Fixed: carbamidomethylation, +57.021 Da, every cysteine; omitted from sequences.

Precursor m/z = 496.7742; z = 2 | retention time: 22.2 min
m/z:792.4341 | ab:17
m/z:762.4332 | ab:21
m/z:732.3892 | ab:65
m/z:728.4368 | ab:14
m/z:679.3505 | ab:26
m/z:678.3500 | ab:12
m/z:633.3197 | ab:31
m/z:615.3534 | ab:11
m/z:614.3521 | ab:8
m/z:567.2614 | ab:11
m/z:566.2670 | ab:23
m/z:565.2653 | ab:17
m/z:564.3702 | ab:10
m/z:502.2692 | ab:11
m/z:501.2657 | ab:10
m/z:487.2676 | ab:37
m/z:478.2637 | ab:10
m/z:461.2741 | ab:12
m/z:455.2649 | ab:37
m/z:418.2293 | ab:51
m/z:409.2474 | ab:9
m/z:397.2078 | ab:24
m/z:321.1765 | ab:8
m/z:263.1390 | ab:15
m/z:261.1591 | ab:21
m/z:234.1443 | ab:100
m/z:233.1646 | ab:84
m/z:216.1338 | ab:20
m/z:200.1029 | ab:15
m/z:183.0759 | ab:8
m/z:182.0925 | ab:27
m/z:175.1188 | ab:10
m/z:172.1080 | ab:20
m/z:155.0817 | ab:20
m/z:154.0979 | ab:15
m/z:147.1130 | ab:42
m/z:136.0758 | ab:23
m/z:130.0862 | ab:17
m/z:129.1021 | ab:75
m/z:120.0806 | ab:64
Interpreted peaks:
- 147.1130: y1
- 461.2741: y4
- 633.3197: y6
- 732.3892: y7
- 261.1591: b2
- 129.1021: y1-H2O
- 130.0862: y1-NH3
- 233.1646: a2
- 120.0806: immonium F
Interpretation: FIVGDAKDK [secure, 98%]
Molecular formula: C45H73N11O14
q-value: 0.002
Precursor neutral mass: 991.534 Da

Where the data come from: Protease: trypsin. Fragmentation: HCD; instrument: Orbitrap Exploris 480.